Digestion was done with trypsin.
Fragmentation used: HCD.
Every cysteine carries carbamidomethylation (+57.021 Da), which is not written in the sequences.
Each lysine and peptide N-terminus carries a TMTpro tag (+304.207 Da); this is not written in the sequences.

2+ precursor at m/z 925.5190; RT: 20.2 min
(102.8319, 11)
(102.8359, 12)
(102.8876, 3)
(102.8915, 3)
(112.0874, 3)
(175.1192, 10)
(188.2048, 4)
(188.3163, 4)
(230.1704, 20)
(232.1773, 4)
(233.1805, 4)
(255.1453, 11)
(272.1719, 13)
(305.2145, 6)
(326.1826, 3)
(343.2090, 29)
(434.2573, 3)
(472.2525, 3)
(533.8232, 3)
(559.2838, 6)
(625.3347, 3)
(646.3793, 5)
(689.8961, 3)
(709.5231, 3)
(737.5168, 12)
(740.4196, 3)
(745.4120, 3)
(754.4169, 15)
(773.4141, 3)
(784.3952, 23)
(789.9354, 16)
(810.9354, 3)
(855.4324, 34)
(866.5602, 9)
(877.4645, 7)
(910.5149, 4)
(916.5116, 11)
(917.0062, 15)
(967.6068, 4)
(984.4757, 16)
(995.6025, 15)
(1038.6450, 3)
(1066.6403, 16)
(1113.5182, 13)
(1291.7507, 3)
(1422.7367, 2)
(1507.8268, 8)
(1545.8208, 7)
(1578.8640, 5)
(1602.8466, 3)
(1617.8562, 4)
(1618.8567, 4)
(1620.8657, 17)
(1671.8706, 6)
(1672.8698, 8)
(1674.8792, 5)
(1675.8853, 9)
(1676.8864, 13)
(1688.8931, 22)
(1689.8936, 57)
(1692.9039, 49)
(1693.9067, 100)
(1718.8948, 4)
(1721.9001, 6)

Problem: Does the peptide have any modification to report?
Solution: No modifications to list.

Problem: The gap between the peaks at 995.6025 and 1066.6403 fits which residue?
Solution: Delta = 71.0378; match: alanine (A) (residue mass 71.0371).

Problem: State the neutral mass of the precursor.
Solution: That works out to 1849.023 Da: (m/z − 1.00728) × 2.

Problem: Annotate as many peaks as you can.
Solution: 175.1192 = y1 +R | 272.1719 = y2 +P | 343.2090 = y3 +A | 472.2525 = y4 +E | 559.2838 = y5 +S | 784.3952 = y7 +PQ | 855.4324 = y8 +A | 984.4757 = y9 +E | 1113.5182 = y10 +E | 737.5168 = b1 +K | 866.5602 = b2 +E | 995.6025 = b3 +E | 1066.6403 = b4 +A | 1291.7507 = b6 +PQ | 646.3793 = b6^2 | 689.8961 = b7^2 +S | 1507.8268 = b8 +E | 754.4169 = b8^2 | 1578.8640 = b9 +A | 789.9354 = b9^2 | 255.1453 = y2-NH3 | 326.1826 = y3-NH3 | 745.4120 = b8-H2O^2 | 709.5231 = a1 | 967.6068 = a3 | 1038.6450 = a4 | 916.5116 = p-H2O^2 | 917.0062 = p-NH3^2 | 112.0874 = R-NH3 immonium | 305.2145 = whole tag

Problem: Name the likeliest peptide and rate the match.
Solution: KEEAPQSEAPR (near certain, 99%)

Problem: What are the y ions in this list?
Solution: y1, y2, y3, y4, y5, y7, y8, y9 and y10.

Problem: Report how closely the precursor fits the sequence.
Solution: The calculated m/z equals 925.5168; accordingly, the error equals +2.4 ppm.

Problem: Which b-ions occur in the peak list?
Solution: b1, b2, b3, b4, b6, b7, b8 and b9.

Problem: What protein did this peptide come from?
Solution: Protein ITPRID2 (ITPRID2, P28290, Homo sapiens), residues 809 to 819.